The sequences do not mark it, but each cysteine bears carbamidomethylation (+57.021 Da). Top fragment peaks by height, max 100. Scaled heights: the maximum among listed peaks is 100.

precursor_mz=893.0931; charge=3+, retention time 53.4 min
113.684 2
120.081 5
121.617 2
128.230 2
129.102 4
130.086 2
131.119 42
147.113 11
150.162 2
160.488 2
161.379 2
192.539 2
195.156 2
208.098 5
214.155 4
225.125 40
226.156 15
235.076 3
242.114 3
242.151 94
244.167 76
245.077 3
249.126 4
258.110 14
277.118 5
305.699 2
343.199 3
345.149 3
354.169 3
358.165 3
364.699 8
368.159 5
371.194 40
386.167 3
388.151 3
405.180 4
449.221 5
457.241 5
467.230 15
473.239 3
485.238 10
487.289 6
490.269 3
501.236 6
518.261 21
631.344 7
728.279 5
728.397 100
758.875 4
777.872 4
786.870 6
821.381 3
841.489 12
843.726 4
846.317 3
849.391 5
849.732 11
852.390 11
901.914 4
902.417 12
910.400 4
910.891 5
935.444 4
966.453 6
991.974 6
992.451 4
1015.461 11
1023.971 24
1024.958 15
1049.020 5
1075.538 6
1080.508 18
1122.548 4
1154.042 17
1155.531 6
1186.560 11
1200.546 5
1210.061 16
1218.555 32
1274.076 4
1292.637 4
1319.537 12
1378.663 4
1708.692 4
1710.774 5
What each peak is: 147.113 = y(1) +K, 244.167 = y(2) +P, 487.289 = y(5) +GSV, 728.397 = y(8) +PGS, 364.699 = y(8)²⁺, 841.489 = y(9) +L, 1075.538 = y(11) +SM[Oxidation], 1378.663 = y(14) +SSE, 786.870 = y(16)²⁺ +GH, 852.390 = y(17)²⁺ +M, 901.914 = y(18)²⁺ +V, 966.453 = y(19)²⁺ +E, 1080.508 = y(21)²⁺ +ID, 1154.042 = y(22)²⁺ +F, 1218.555 = y(23)²⁺ +E, 242.151 = b(2) +LQ, 371.194 = b(3) +E, 518.261 = b(4) +F, 631.344 = b(5) +I, 1023.971 = b(18)²⁺, 129.102 = y(1)-H2O, 130.086 = y(1)-NH3, 226.156 = y(2)-H2O, 1186.560 = y(12)-H2O, 777.872 = y(16)-H2O²⁺, 1210.061 = y(23)-NH3²⁺, 1274.076 = y(24)-NH3²⁺, 225.125 = b(2)-NH3, 354.169 = b(3)-NH3, 501.236 = b(4)-NH3, 1015.461 = b(18)-NH3²⁺, 214.155 = a(2), 343.199 = a(3), 490.269 = a(4), 235.076 = SM[Oxidation] internal, 242.114 = PGS internal, 245.077 = DE internal, 249.126 = EF-CO internal, 258.110 = QE internal, 277.118 = EF internal, 358.165 = IDE internal, 386.167 = PGSGS internal, 405.180 = QEF internal, 485.238 = PGSGSV internal, 120.081 = imm(F)
Assignment: LQEFIDEVMGHSSESM[Oxidation]LPGSGSVPK
Conf.: 99%
Modifications: oxidation on M16
Calculated monoisotopic mass: 2676.2411 Da
Error: +6.1 ppm
Protein: Gamma-tubulin complex component 5 (TUBGCP5, Q96RT8)
Species: Homo sapiens
Precursor neutral mass: 2676.257 Da
Order taken from the database: L1-Q2, G10-H11, S12-E14, S15-M16, G19-S20, G21-V23

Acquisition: Species of origin: Homo sapiens. The proteins had been digested by trypsin. Ion dissociation was performed by HCD.